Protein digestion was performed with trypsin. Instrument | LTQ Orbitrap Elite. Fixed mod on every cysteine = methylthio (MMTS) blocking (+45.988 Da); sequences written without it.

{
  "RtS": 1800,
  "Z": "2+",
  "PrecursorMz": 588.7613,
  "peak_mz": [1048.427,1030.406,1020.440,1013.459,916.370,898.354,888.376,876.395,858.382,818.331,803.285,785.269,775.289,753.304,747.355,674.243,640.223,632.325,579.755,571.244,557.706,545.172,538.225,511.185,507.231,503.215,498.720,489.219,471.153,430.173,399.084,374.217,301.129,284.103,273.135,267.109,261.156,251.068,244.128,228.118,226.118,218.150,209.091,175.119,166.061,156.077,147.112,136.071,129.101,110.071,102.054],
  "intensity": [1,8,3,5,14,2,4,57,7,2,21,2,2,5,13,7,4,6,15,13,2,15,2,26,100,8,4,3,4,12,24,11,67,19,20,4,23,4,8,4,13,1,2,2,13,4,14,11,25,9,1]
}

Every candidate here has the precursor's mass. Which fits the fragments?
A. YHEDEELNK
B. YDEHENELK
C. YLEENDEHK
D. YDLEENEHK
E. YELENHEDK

YHEDEELNK, option A. How many b and y ions does each candidate match? 13 for A, 6 for B, 4 for C, 4 for D and 4 for E.

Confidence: almost certain, 99%
Fragment matches: 102.054: immonium E, 110.071: immonium H, 129.101: y1-H2O, 147.112: y1, 244.128: y2-NH3, 261.156: y2, 267.109: int. HE, 273.135: a2, 301.129: b2, 430.173: b3, 498.720: y8-NH3²⁺, 507.231: y8²⁺, 579.755: precursor-H2O²⁺, 632.325: y5, 674.243: b5, 747.355: y6, 775.289: a6, 785.269: b6-H2O, 803.285: b6, 858.382: y7-H2O, 876.395: y7, 888.376: a7, 898.354: b7-H2O, 916.370: b7, 1013.459: y8, 1030.406: b8